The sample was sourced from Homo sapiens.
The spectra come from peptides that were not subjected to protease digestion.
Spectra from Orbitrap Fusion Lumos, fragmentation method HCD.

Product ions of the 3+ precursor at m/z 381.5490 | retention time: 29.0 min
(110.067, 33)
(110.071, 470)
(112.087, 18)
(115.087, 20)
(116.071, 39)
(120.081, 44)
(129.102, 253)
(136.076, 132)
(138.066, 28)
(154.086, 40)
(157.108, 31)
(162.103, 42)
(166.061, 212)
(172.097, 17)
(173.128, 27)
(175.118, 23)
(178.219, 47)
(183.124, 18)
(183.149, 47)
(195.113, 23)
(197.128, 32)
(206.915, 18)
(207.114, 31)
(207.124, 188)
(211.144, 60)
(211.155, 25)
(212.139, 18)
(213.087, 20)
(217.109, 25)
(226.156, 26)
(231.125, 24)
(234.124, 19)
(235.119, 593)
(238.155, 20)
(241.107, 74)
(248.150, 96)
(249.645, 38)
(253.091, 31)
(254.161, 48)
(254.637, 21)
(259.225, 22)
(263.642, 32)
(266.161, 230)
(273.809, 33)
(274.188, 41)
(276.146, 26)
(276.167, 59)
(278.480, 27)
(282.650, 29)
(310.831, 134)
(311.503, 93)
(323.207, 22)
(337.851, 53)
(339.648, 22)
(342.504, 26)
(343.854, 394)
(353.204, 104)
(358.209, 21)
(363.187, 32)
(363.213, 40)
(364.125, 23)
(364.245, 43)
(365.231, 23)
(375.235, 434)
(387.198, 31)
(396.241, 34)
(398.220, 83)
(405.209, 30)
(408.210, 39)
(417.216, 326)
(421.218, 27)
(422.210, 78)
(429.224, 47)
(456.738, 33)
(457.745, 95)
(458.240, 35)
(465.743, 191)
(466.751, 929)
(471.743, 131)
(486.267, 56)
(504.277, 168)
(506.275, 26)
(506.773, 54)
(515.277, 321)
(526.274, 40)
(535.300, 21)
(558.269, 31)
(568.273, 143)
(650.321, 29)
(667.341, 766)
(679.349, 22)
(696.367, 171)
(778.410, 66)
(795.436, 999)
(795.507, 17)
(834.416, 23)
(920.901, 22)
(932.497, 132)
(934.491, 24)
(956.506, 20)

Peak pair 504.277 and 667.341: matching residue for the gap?
The separation is 163.064, consistent with tyrosine (Y) at residue mass 163.063.

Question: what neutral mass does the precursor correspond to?
1141.625 Da, the result of (m/z minus 1.00728) times 3.

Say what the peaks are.
| m/z | ion |
|---|---|
| 110.071 | immonium H |
| 112.087 | immonium R-17 |
| 136.076 | immonium Y |
| 183.149 | a2 |
| 207.124 | int(PH-28) |
| 211.144 | b2 |
| 235.119 | int(PH) |
| 266.161 | int(HK) |
| 274.188 | y2 |
| 311.503 | y7^3 |
| 343.854 | y8^3 |
| 358.209 | y3-17 |
| 363.213 | int(PHK) |
| 375.235 | y3 |
| 387.198 | int(ETR) |
| 398.220 | y6^2 |
| 429.224 | int(HKY) |
| 457.745 | y7-18^2 |
| 458.240 | y7-17^2 |
| 466.751 | y7^2 |
| 486.267 | y4-18 |
| 504.277 | y4 |
| 506.275 | y8-18^2 |
| 515.277 | y8^2 |
| 526.274 | int(PHKY) |
| 558.269 | int(HKYE) |
| 667.341 | y5 |
| 778.410 | y6-17 |
| 795.436 | y6 |
| 932.497 | y7 |

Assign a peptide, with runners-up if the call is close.
LPHKYETRV
Chance of being right: 99%